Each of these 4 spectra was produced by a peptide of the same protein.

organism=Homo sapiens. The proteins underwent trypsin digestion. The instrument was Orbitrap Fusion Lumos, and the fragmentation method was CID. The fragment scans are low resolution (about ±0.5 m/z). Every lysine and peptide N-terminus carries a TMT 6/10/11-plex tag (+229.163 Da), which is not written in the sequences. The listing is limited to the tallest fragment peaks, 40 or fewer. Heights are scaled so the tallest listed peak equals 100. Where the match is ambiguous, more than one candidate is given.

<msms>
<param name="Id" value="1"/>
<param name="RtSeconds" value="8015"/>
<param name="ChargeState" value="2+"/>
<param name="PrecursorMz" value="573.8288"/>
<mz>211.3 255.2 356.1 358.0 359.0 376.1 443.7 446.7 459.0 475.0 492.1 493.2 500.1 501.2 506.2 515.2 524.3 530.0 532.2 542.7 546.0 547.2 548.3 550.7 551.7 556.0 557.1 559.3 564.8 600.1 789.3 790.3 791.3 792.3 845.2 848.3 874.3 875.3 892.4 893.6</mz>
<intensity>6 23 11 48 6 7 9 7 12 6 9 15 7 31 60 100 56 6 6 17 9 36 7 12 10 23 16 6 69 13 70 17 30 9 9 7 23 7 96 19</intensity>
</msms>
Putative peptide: GLFPFTHV
Chance of being right: 95%
Other contenders: none in contention
Interpreted peaks:
b7 2+ 515.2
b6 892.4
parent-H2O 2+ 564.8
b3 547.2
b5 791.3
b6-H2O 874.3
y2 255.2
b6 isotope 893.6
y5 600.1
y3 356.1
b5 isotope 792.3
b3 isotope 548.3
b6-H2O isotope 875.3

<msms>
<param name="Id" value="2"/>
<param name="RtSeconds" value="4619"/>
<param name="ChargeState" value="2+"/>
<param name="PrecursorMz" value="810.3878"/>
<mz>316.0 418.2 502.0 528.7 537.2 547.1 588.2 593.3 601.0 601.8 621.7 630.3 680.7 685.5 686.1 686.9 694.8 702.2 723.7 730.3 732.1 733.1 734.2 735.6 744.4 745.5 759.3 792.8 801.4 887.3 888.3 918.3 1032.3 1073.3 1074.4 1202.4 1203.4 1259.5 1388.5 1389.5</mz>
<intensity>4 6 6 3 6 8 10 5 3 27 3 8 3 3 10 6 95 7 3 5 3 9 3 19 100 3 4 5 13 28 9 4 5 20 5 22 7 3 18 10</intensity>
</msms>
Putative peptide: MNINGQWEGEVN
Chance of being right: 99%
Other contenders: none in contention
Interpreted peaks:
b6 887.3
b8 1202.4
b7 1073.3
b10 1388.5
parent-H2O 2+ 801.4
b10 isotope 1389.5
b3 588.2
y6 733.1
b6 isotope 888.3
y5 547.1
b4 702.2
b8 isotope 1203.4
y4 418.2
b7 isotope 1074.4
y9 1032.3
b5 759.3
y8 918.3
y6 isotope 734.2

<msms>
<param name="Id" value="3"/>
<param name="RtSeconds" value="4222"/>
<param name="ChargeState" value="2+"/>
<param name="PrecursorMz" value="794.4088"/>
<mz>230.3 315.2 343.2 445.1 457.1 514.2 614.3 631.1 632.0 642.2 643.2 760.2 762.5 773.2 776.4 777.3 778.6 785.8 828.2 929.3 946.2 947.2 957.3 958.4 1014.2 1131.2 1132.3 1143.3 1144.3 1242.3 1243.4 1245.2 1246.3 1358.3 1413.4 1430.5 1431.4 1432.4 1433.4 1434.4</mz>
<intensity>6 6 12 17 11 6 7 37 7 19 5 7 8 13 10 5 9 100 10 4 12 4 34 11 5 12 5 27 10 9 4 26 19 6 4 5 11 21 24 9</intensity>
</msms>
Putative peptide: INGQWEGEVNGR
Chance of being right: 99%
Other contenders: none in contention
Interpreted peaks:
y6 631.1
b6 957.3
b8 1143.3
y11 1245.2
y11 isotope 1246.3
b4 642.2
y4 445.1
y8 946.2
b1 343.2
y10 1131.2
b2 457.1
b6 isotope 958.4
b5 828.2
b8 isotope 1144.3
b9 1242.3
y6 isotope 632.0
y7 760.2
a1 315.2
b3 514.2
b4 isotope 643.2
y10 isotope 1132.3
b7 1014.2
y8 isotope 947.2
b11 1413.4
b9 isotope 1243.4

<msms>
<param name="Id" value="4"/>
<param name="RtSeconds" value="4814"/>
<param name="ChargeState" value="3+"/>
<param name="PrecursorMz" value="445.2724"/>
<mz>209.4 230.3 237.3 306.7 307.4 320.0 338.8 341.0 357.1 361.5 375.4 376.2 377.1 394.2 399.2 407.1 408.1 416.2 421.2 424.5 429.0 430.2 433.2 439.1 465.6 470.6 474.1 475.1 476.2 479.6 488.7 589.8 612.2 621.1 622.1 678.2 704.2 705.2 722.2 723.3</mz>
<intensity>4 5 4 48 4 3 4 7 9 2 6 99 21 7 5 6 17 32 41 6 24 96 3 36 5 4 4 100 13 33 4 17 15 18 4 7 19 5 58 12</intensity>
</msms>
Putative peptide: FPFTHVK
Chance of being right: 99%
Other contenders: none in contention
Interpreted peaks:
y2 475.1
y1 376.2
b5 2+ 430.2
b4 722.2
y3 2+ 306.7
b5-H2O 2+ 421.2
parent-H2O 3+ 439.1
b6 2+ or y6 2+ 479.6
b4-H2O 704.2
b3 621.1
y3 612.2
y2 isotope 476.2
b4 isotope 723.3
y4 2+ 357.1
b4-H2O isotope 705.2
b3 isotope 622.1
b2 474.1
b4 2+ 361.5

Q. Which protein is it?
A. Crk-like protein (CRKL, P46109).

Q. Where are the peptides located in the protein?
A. MNINGQWEGEVN (269-280), INGQWEGEVNGR (271-282), GLFPFTHV (284-291), FPFTHVK (286-292).

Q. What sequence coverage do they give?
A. 23 out of 303 residues (8%).